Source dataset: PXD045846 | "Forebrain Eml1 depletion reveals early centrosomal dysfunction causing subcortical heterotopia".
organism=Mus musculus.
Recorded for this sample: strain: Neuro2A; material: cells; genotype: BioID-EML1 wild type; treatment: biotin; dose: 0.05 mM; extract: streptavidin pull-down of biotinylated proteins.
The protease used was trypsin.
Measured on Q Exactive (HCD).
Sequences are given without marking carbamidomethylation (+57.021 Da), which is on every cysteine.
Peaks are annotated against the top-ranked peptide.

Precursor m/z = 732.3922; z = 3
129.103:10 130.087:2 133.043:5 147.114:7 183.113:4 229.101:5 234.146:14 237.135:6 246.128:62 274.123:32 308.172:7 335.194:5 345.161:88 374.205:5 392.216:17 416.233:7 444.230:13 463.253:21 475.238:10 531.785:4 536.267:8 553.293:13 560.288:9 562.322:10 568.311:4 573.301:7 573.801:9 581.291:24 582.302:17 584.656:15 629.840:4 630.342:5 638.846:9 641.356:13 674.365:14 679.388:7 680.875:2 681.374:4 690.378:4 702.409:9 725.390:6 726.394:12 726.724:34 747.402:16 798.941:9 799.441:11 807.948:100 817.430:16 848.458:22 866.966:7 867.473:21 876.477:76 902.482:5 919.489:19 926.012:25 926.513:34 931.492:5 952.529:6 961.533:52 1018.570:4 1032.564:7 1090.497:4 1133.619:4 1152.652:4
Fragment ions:
| m/z | ion |
|---|---|
| 129.103 | y1-H2O+ |
| 130.087 | y1-NH3+ |
| 133.043 | a1+ |
| 147.114 | y1+ |
| 234.146 | y2+ |
| 237.135 | int VH |
| 246.128 | a2+ |
| 274.123 | b2+ |
| 308.172 | int AVH |
| 335.194 | y3+ |
| 345.161 | b3+ |
| 374.205 | y8++ |
| 392.216 | y4+ |
| 416.233 | a4+ |
| 444.230 | b4+ |
| 463.253 | y5+ |
| 475.238 | b8++ |
| 531.785 | b9++ |
| 553.293 | a5+ |
| 562.322 | y6+ |
| 573.301 | b10-H2O++ |
| 573.801 | b10-H2O++ M+1 |
| 581.291 | b5+ |
| 582.302 | b10++ |
| 629.840 | b11-H2O++ |
| 630.342 | b11-H2O++ M+1 |
| 638.846 | b11++ |
| 641.356 | y19+++ |
| 674.365 | b12++ |
| 690.378 | y7+ |
| 726.394 | precursor-H2O+++ |
| 726.724 | precursor-NH3+++ |
| 747.402 | y8+ |
| 798.941 | y16-H2O++ |
| 799.441 | y16-NH3++ |
| 807.948 | y16++ |
| 817.430 | b15++ |
| 848.458 | y9+ |
| 866.966 | b16++ |
| 867.473 | y17-H2O++ |
| 876.477 | y17++ |
| 902.482 | b17++ |
| 919.489 | y10+ |
| 926.012 | y18++ |
| 926.513 | y18++ M+1 |
| 952.529 | y19-H2O++ |
| 961.533 | y19++ |
| 1032.564 | y11+ |
| 1133.619 | y12+ |
Candidates, best first:
  CLAVHPDRITIATGQVAGTSK (prob. 99%)
Explained intensity: 91%; Backbone bonds with an ion: 17 of 20; Source protein: Echinoderm microtubule-associated protein-like 1 (Eml1, Q05BC3); Location: 275-295; Protein's organism: Mus musculus